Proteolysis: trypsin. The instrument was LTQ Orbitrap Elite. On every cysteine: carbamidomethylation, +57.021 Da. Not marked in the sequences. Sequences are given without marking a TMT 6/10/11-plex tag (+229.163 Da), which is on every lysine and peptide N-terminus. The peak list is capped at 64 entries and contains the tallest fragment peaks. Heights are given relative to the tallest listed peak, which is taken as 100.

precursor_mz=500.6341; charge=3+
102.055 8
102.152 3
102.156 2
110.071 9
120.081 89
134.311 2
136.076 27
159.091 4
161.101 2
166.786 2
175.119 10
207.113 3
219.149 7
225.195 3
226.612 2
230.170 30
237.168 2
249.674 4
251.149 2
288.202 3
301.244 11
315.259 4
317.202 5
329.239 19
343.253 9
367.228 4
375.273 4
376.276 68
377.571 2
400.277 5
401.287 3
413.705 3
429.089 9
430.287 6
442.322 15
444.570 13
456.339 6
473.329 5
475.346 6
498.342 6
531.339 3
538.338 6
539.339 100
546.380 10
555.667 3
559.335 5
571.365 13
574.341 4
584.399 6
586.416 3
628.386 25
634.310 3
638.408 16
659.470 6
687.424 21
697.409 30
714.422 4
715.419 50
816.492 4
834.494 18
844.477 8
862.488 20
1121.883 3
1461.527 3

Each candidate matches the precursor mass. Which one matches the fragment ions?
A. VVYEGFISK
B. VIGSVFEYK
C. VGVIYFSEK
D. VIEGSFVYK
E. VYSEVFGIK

Answer: D
Per candidate, the matched b and y ions number 2 for A, 4 for B, 2 for C, 9 for D and 3 for E.

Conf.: secure, 99%
Peak labels:
376.276,y1
539.339,y2
638.408,y3
329.239,b1
442.322,b2
571.365,b3
628.386,b4
715.419,b5
862.488,b6
697.409,b5-H2O
844.477,b6-H2O
301.244,a1
687.424,a5
834.494,a6
102.055,imm E
120.081,imm F
136.076,imm Y
230.170,cleaved tag